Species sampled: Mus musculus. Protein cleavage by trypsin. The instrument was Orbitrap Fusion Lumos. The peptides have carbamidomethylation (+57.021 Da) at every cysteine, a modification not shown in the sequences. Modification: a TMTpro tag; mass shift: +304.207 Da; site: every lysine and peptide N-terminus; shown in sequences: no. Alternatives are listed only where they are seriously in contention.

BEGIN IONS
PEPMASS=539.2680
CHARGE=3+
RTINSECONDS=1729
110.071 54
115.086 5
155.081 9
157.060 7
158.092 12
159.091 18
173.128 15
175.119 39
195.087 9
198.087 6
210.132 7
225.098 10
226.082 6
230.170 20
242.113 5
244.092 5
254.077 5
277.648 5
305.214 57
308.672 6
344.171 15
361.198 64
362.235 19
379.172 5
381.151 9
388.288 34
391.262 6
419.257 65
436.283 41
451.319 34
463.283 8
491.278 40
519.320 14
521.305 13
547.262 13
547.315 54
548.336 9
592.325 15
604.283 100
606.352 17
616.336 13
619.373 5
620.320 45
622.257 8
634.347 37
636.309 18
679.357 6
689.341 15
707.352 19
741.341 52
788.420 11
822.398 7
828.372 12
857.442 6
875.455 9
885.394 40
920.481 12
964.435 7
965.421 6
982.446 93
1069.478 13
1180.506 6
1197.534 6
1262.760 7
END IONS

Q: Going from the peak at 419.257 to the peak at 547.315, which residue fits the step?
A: A difference of 128.058 is observed; it matches glutamine (Q), residue mass 128.059.

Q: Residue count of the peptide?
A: Length: 12 residues.

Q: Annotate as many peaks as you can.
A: 175.119 y1 | 361.198 y2 | 547.262 y4 | 604.283 y5 | 741.341 y6 | 828.372 y7 | 885.394 y8 | 982.446 y9 | 1069.478 y10 | 1197.534 y11 | 419.257 b1 | 547.315 b2 | 634.347 b3 | 788.420 b5 | 875.455 b6 | 158.092 y1-NH3 | 344.171 y2-NH3 | 964.435 y9-H2O | 965.421 y9-NH3 | 1180.506 y11-NH3 | 616.336 b3-H2O | 857.442 b6-H2O | 391.262 a1 | 519.320 a2 | 606.352 a3 | 155.081 int PG | 195.087 int HG | 225.098 int SH | 226.082 int GGE-H2O | 242.113 int SPG | 244.092 int GGE | 379.172 int PGSH | 381.151 int HGGE | 110.071 Imm-H | 159.091 Imm-W | 305.214 tag ion

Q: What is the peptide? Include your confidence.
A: {"NQSPGSHGGEWR": "very high, 99%"}

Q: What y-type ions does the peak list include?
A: y1, y2, y4, y5, y6, y7, y8, y9, y10 and y11.

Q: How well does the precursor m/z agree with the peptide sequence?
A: Theory gives m/z 539.2681; the error is then -0.1 ppm.

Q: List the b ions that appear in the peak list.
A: b1, b2, b3, b5 and b6.